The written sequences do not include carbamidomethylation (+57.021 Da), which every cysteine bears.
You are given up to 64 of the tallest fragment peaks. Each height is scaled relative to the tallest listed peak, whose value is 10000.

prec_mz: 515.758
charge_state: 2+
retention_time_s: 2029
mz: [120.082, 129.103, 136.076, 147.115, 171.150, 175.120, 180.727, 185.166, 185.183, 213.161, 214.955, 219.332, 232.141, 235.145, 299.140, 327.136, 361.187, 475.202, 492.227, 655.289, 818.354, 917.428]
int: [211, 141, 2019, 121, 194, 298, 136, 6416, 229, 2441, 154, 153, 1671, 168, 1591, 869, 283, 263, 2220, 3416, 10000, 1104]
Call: IVYYMEGR (0.99)
Modified residues: none
Elemental formula: C47H71N11O13S
Protein: snRNA-activating protein complex subunit 4 (SNAPC4, Q5SXM2)
Location: 375-382
Taxon: Homo sapiens
Neutral mass: 1029.501 Da
Order not fixed by the main ion series: none
Ion assignments:
136.076  imm Y
175.120  y1+
185.166  a2+
213.161  b2+
232.141  y2+
299.140  int. YY-CO
327.136  int. YY
361.187  y3+
475.202  y4-NH3+
492.227  y4+
655.289  y5+
818.354  y6+
917.428  y7+

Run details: The sample originates from Homo sapiens. enzyme=trypsin. Which fragmentation method? HCD.